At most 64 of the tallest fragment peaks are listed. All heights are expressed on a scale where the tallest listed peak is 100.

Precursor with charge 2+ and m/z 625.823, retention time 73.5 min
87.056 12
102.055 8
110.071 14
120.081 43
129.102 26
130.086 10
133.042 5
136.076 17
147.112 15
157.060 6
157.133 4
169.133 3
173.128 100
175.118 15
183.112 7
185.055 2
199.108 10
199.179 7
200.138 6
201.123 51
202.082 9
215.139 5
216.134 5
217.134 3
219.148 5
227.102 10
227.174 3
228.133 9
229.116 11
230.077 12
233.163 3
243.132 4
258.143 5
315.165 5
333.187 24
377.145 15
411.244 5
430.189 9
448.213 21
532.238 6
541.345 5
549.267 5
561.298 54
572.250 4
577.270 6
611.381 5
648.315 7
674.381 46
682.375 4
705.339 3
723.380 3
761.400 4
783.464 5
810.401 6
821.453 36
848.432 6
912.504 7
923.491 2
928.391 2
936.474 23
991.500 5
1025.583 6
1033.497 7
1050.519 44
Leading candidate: SLNDFILDSAR, 99%
Molecular formula: C54H87N15O19; Theoretical neutral mass: 1249.6303 Da; Cleavages seen: 8 of 10; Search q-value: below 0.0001; Organism: Nasonia vitripennis
Peak assignments:
- 175.118: y1 +R
- 333.187: y3 +SA
- 448.213: y4 +D
- 561.298: y5 +L
- 674.381: y6 +I
- 821.453: y7 +F
- 936.474: y8 +D
- 1050.519: y9 +N
- 201.123: b2 +SL
- 315.165: b3 +N
- 430.189: b4 +D
- 1033.497: y9-NH3
- 183.112: b2-H2O
- 173.128: a2
- 199.179: IL-CO internal
- 200.138: LN-CO internal
- 202.082: ND-CO internal
- 227.174: IL internal
- 228.133: LN internal
- 229.116: LD internal
- 230.077: ND internal
- 377.145: NDF internal
- 87.056: Imm-N
- 120.081: Imm-F
Further peaks fit a co-eluting peptide: SKGFGFVC(cam)FSLAEEATK/3 at m/z 626.64, with y1 147.112, b2 216.134, y6 648.315, b7 723.380, y7 761.400, y8 848.432

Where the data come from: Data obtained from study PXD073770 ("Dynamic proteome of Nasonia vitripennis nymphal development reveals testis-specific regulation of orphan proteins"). In terms of species, the sample is from Nasonia vitripennis. Digestion protease: trypsin. Recorded on Q Exactive HF.